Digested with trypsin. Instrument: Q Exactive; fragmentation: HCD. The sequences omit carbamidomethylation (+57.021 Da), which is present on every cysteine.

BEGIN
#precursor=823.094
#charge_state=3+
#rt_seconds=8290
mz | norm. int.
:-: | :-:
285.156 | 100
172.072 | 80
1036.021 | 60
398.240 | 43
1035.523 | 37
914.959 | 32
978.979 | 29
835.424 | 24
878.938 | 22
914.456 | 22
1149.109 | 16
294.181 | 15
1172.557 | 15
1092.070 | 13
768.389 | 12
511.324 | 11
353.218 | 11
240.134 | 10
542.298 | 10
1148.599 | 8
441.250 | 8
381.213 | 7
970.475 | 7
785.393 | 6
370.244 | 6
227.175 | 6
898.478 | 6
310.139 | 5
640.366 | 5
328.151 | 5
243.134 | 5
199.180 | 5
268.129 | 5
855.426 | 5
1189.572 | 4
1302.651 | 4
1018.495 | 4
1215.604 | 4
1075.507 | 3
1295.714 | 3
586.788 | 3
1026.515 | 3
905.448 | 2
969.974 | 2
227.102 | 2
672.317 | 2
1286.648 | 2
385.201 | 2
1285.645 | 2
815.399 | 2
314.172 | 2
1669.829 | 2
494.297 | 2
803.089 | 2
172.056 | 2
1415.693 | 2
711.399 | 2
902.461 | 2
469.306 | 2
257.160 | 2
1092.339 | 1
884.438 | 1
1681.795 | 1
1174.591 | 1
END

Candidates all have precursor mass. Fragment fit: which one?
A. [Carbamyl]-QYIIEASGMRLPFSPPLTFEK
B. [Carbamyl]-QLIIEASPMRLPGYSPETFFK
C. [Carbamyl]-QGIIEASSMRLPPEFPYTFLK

B, peptide [Carbamyl]-QLIIEASPMRLPGYSPETFFK. In terms of matched b and y ions, the counts are 3 for A, 25 for B and 2 for C.

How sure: 90%
Peak identities:
| m/z | ion |
|---|---|
| 172.072 | b1+ |
| 199.180 | internal-LI-CO |
| 227.102 | internal-PE |
| 227.175 | internal-LI |
| 243.134 | internal-IE |
| 257.160 | a2+ |
| 268.129 | b2-NH3+ |
| 285.156 | b2+ |
| 294.181 | y2+ |
| 310.139 | internal-PET-H2O |
| 314.172 | internal-IEA |
| 328.151 | internal-PET |
| 370.244 | a3+ |
| 381.213 | b3-NH3+ |
| 385.201 | internal-PMR |
| 398.240 | b3+ |
| 441.250 | y3+ |
| 494.297 | b4-NH3+ |
| 511.324 | b4+ |
| 542.298 | y4+ |
| 586.788 | y10++ |
| 640.366 | b5+ |
| 711.399 | b6+ |
| 768.389 | y6+ |
| 835.424 | y14++ |
| 855.426 | y7+ |
| 878.938 | y15++ |
| 905.448 | y16-H2O++ |
| 914.456 | y16++ |
| 914.959 | y16++ isotope |
| 969.974 | y17-H2O++ |
| 970.475 | y17-NH3++ |
| 978.979 | y17++ |
| 1018.495 | y8+ |
| 1035.523 | y18++ |
| 1036.021 | y18++ isotope |
| 1075.507 | y9+ |
| 1092.070 | y19++ |
| 1148.599 | y20++ |
| 1149.109 | y20++ isotope |
| 1172.557 | y10+ |
| 1285.645 | y11+ |
| 1286.648 | y11+ isotope |
| 1295.714 | b11+ |
| 1669.829 | y14+ |